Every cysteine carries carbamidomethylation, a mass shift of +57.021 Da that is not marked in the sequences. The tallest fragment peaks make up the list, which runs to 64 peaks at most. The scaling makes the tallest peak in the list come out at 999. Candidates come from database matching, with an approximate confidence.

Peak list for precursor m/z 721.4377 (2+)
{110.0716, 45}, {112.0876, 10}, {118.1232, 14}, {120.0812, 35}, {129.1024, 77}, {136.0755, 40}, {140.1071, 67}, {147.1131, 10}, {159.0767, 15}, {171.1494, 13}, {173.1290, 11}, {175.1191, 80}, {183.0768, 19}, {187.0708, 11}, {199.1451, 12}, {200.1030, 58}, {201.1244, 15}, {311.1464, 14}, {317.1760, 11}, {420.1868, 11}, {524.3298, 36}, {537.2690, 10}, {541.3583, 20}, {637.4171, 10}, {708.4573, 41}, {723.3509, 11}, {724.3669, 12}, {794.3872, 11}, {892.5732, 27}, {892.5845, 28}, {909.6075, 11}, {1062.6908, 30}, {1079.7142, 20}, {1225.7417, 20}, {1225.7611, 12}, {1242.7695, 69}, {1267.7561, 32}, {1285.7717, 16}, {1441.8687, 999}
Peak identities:
y1 +R	175.1191
y4 +PIR	541.3583
y7 +K(+56.03)AL	909.6075
y9 +GI	1079.7142
y10 +Y	1242.7695
b2 +AQ	200.1030
b4 +YG	420.1868
b11	1267.7561
y4-NH3	524.3298
y5-NH3	637.4171
y6-NH3	708.4573
y7-NH3	892.5732
y9-NH3	1062.6908
y10-NH3	1225.7417
b2-NH3	183.0768
precursor	1441.8687
R-NH3 immonium	112.0876
Y immonium	136.0755
Peptide call: AQYGIK(+56.03)ALPIRR - highly likely, 90%
Mods: propionylation on K6
Calculated mass: 1440.8565 Da
Error: +3.0 ppm
Explained intensity: 77%
Backbone bonds with an ion: 6 of 11
Measured neutral mass: 1440.861 Da
Residues whose order the peaks leave open: A1-Q2, K6-L8, P9-R11

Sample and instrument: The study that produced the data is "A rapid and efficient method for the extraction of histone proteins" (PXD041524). This one is from Saccharomyces cerevisiae. The peptides result from digestion with trypsin. The experiment used Q Exactive HF as its mass spectrometer.